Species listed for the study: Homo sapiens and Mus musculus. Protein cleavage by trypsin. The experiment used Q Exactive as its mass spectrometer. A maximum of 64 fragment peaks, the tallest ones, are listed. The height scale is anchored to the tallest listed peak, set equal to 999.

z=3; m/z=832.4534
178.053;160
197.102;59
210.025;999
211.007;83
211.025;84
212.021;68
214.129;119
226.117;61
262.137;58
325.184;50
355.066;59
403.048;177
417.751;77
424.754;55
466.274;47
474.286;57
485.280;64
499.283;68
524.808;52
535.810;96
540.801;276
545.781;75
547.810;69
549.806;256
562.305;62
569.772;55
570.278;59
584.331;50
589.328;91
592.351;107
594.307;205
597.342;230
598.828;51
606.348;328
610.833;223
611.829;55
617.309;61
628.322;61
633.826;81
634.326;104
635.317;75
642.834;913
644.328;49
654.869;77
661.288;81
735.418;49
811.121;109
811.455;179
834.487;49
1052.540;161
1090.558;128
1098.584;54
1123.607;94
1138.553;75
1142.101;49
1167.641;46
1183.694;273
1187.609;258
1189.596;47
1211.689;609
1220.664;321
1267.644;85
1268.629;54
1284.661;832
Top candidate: GRPKAPQVYTIPPPKEQM[Oxidation]AKDK
Conf.: 0.90
Calculated monoisotopic mass: 2494.3366 Da
Mass error: +0.7 ppm
Intensity explained: 65%
Cleavages seen: 9 of 21
Neutral mass: 2494.338 Da
Order not fixed by the main ion series: G1-R2, P3-Q7, P14-K20, D21-K22
What each peak is: 197.102 b2-NH3, 214.129 b2, 226.117 internal-PQ, 262.137 y2, 325.184 internal-PQV, 417.751 b8(2+), 499.283 b9(2+), 540.801 b10-H2O(2+), 545.781 y9(2+), 549.806 b10(2+), 562.305 y10-CH4SO(2+), 594.307 y10(2+), 597.342 b11-H2O(2+), 606.348 b11(2+), 610.833 y11-CH4SO(2+), 633.826 y11-H2O(2+), 634.326 y11-NH3(2+), 642.834 y11(2+), 654.869 b12(2+), 735.418 b7, 811.121 p-CH4SO(3+), 811.455 p-CH4SO(3+) M+1, 834.487 b8, 1090.558 y9, 1123.607 y10-CH4SO, 1183.694 a11, 1187.609 y10, 1211.689 b11, 1220.664 y11-CH4SO, 1267.644 y11-NH3, 1284.661 y11